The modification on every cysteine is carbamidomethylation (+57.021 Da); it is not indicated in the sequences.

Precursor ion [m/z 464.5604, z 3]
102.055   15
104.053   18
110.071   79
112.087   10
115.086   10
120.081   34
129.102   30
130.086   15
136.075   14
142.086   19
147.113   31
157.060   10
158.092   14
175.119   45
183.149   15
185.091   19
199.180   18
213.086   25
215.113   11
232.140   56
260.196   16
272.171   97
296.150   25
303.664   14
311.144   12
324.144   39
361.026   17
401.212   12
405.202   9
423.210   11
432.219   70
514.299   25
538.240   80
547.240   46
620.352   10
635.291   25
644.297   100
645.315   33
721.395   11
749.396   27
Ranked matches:
- HWVDPLPDAEGR	99%
Theoretical neutral mass: 1390.6630 Da
Error: -2.6 ppm
Protein match: ATP-dependent RNA helicase DHX8 (DHX8, Q14562)
Species: Homo sapiens
Precursor neutral mass: 1390.659 Da
Marked peaks: [(175.119, "y1"), (232.140, "y2"), (432.219, "y4"), (547.240, "y5"), (644.297, "y6"), (324.144, "b2"), (423.210, "b3"), (538.240, "b4"), (635.291, "b5"), (158.092, "y1-17"), (215.113, "y2-17"), (405.202, "b3-18"), (296.150, "a2"), (185.091, "int. DP-28"), (213.086, "int. DP"), (102.055, "imm. E"), (110.071, "imm. H"), (112.087, "imm. R-17")]

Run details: The study covers Caenorhabditis elegans and Homo sapiens. The sample was digested using trypsin. Spectra were recorded on Q Exactive HF using HCD fragmentation.